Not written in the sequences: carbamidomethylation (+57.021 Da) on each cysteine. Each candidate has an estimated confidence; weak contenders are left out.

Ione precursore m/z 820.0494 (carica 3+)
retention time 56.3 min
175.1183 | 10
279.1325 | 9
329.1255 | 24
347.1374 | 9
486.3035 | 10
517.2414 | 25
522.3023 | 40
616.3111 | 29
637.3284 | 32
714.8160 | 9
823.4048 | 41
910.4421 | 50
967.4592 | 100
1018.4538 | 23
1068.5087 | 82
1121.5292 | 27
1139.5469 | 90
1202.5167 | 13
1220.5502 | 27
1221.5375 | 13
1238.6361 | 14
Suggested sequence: VSCLGVTEDGMAVATGSWDSFLR
Est. probability: 0.99
Theoretical neutral mass: 2457.1304 Da
Protein: Guanine nucleotide-binding protein G(I)/G(S)/G(T) subunit beta-1 (NEZAVI_LOCUS14189, A0A9P0MWH2)
Residues: 315-337
Species: Nezara viridula
Measured neutral mass: 2457.126 Da
Explained peaks: 175.1183 is y1+; 522.3023 is y4+; 637.3284 is y5+; 823.4048 is y6+; 910.4421 is y7+; 967.4592 is y8+; 1068.5087 is y9+; 1139.5469 is y10+; 347.1374 is b3+; 517.2414 is b5+; 616.3111 is b6+; 1018.4538 is b10+; 1121.5292 is y10-H2O+; 329.1255 is b3-H2O+; 1202.5167 is b12-H2O+

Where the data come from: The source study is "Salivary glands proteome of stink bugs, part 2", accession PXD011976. Organism: Nezara viridula. Sample details: material: salivary glands; sex and stage: mature female; extract: soluble protein extract, trypsin digest. Proteins were proteolysed with trypsin. For these measurements the instrument was Q Exactive Plus.